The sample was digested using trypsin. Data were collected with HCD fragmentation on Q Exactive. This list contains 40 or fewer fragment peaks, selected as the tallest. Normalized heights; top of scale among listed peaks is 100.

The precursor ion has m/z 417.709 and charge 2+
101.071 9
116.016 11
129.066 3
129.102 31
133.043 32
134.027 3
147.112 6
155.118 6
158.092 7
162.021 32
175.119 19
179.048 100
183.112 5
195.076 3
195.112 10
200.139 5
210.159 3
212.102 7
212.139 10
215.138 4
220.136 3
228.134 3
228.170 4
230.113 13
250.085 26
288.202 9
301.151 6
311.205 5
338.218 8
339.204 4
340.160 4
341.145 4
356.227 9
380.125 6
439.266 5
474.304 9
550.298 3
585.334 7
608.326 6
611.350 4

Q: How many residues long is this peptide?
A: Peptide length = 7 residues.

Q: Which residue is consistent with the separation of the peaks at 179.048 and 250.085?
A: The step is 71.037; alanine (A) has residue mass 71.037 and matches it.

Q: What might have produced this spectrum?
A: {"KVQTQAC(cam)": "almost certain, 99%"}

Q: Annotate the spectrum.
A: 179.048 is y1, 250.085 is y2, 228.170 is b2, 356.227 is b3, 585.334 is b5, 210.159 is b2-H2O, 338.218 is b3-H2O, 339.204 is b3-NH3, 439.266 is b4-H2O, 220.136 is b4-H2O++, 301.151 is int(TQA), 101.071 is imm(Q), 133.043 is imm(C(cam))

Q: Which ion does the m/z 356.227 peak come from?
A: You are looking at b3 at m/z 356.227, which corresponds to the first 3 residues (KVQ), charge 1+.

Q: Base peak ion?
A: m/z 179.048 represents y1, namely the last residue (C), charge 1+.